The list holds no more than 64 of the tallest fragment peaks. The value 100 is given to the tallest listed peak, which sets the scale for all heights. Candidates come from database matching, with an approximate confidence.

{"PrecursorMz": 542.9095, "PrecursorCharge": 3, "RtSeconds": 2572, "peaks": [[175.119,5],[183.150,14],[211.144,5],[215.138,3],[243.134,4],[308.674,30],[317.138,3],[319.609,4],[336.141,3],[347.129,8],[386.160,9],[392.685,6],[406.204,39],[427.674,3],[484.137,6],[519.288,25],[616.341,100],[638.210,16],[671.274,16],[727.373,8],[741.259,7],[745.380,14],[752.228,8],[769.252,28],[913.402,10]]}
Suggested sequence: C(cam)RS(ph)PGMLEPLGSSR
Confidence in the match: 0.99
Modified residues: carbamidomethylation on C1 and phosphorylation on S3
Chemical formula: C62H108N21O24PS2
Backbone bonds with an ion: 9 of 13
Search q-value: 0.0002
Protein: Serine/arginine repetitive matrix protein 2 (SRRM2, Q9UQ35)
Protein positions: 2130-2143
Species: Homo sapiens
Observed mass: 1625.707 Da
Peaks accounted for:
616.341: y6
406.204: y4
308.674: y6^2
769.252: b6
519.288: y5
638.210: b5
671.274: b6-H3PO4
745.380: y7
183.150: int. PL-CO
913.402: b8-H3PO4
386.160: b3-H3PO4
727.373: y7-H2O
752.228: b6-NH3
741.259: a6
484.137: b3
392.685: b7-H3PO4^2
211.144: int. PL
175.119: y1
243.134: int. LE
319.609: b5^2
215.138: int. LE-CO
317.138: b2
336.141: b6-H3PO4^2

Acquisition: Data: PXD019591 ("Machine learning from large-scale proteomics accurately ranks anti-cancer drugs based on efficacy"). The sample is from Homo sapiens. Sample conditions: material: cancer cell line. Proteins were digested with trypsin. These spectra were measured on Q Exactive Plus.